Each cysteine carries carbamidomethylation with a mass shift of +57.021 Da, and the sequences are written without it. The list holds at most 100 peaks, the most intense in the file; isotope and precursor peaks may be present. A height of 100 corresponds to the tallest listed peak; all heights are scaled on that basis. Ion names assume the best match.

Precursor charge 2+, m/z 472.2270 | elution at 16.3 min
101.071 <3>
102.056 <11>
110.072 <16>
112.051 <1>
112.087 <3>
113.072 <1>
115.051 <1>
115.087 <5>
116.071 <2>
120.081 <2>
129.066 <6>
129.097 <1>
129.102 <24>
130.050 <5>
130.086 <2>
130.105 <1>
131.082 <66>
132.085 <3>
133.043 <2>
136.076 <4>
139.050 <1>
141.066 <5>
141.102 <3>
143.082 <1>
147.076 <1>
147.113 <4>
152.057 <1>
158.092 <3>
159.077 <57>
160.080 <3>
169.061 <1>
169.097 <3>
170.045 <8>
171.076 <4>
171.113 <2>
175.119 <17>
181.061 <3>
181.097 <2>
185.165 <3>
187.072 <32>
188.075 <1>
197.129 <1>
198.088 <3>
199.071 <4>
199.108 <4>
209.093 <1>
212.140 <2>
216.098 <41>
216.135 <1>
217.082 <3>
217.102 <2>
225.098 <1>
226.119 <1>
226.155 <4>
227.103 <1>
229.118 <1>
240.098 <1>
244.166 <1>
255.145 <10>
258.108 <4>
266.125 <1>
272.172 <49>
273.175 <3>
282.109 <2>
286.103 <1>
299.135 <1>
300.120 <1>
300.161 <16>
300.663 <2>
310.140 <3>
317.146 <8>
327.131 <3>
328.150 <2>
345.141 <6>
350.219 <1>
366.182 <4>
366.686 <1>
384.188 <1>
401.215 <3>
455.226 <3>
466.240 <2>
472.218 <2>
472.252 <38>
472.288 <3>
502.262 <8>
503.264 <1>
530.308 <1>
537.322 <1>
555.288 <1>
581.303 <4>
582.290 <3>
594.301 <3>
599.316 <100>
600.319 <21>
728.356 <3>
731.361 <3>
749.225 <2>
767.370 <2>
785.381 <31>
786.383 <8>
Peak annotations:
101.071 int AG-CO
102.056 immonium E
112.087 immonium R-NH3
129.066 int AG
131.082 a_2
132.085 a_2+i
141.066 b_2-H2O
158.092 y_1-NH3
159.077 b_2
160.080 b_2+i
169.061 int GE-H2O
171.113 int PT-CO
175.119 y_1
181.097 int PT-H2O
187.072 int GE
188.075 int GE+i
198.088 b_3-H2O
199.108 int PT
209.093 int EP-H2O
216.098 b_3
217.102 b_3+i
227.103 int EP
240.098 int AGE-H2O
255.145 y_2-NH3
258.108 int AGE
272.172 y_2
273.175 y_2+i
300.161 y_5²⁺
300.663 y_5²⁺+i
310.140 int EPT-H2O
317.146 a_4
327.131 b_4-H2O
328.150 int EPT
345.141 b_4
384.188 y_3-NH3
401.215 y_3
502.262 y_4
503.264 y_4+i
581.303 y_5-H2O
582.290 y_5-NH3
599.316 y_5
600.319 y_5+i
728.356 y_6
767.370 y_7-H2O
785.381 y_7
786.383 y_7+i
Best candidate: SAGEPTEPR
Estimated confidence: high
Modifications: none
Calculated monoisotopic mass: 942.4407 Da
Precursor error: -1.3 ppm
Explained intensity: 75%
Backbone bonds with an ion: 7 of 8
From protein: Uncharacterized protein (BOX15_Mlig010688g1, A0A267DVS2)
Protein's organism: Macrostomum lignano
Order not fixed by the main ion series: S1-A2

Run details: Source organism: Macrostomum lignano. Sample conditions: strain: DV1; material: tail tissue; extract: deglycosylated. The protein sample was treated with trypsin for digestion. These are HCD spectra acquired on Q Exactive.